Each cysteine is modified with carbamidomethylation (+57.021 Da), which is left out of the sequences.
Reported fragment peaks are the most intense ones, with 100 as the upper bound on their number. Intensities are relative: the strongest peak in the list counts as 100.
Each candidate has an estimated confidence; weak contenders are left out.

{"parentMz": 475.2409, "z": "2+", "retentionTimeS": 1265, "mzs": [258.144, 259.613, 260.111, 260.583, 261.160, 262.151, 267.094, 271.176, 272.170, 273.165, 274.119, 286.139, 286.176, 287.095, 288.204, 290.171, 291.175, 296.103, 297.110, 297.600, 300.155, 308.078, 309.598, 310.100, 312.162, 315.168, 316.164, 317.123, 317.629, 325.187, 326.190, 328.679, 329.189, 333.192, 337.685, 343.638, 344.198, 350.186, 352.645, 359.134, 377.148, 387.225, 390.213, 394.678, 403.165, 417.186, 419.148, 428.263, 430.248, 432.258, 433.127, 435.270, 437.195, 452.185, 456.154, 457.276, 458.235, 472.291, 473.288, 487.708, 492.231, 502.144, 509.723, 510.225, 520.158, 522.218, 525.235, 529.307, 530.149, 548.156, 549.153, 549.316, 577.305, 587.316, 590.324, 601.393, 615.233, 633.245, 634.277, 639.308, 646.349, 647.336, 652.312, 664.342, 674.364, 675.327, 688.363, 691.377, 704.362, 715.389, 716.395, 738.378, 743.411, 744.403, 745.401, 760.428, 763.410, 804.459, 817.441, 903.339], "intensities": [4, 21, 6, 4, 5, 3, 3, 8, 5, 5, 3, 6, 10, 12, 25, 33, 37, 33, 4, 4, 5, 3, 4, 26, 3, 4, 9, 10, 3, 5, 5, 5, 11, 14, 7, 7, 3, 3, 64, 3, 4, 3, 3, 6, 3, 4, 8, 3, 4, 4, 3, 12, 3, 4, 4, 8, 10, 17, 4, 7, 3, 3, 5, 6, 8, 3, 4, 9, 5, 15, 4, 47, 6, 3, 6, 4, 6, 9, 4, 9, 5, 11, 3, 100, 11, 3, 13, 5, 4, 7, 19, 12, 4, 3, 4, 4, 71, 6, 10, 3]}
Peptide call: GEVDNFLR 99%
Modified residues: none
Monoisotopic mass: 948.4665 Da
Precursor mass error: +0.8 ppm
Bonds covered: 5 of 7
Taxon: Myxococcus xanthus
Measured neutral mass: 948.467 Da
Labelled peaks:
| m/z | ion |
|---|---|
| 288.204 | y2 |
| 435.270 | y3 |
| 549.316 | y4 |
| 664.342 | y5 |
| 763.410 | y6 |
| 286.139 | b3 |
| 271.176 | y2-17 |
| 745.401 | y6-18 |
| 258.144 | a3 |
| 377.148 | internal DNF |

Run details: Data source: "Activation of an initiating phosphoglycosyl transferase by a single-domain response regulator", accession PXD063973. Sample: Myxococcus xanthus DK 1622. Sample conditions: strain: DK1622 background; material: cells. Proteins were subjected to digestion with trypsin. Fragmentation: HCD; instrument: Orbitrap Exploris 480.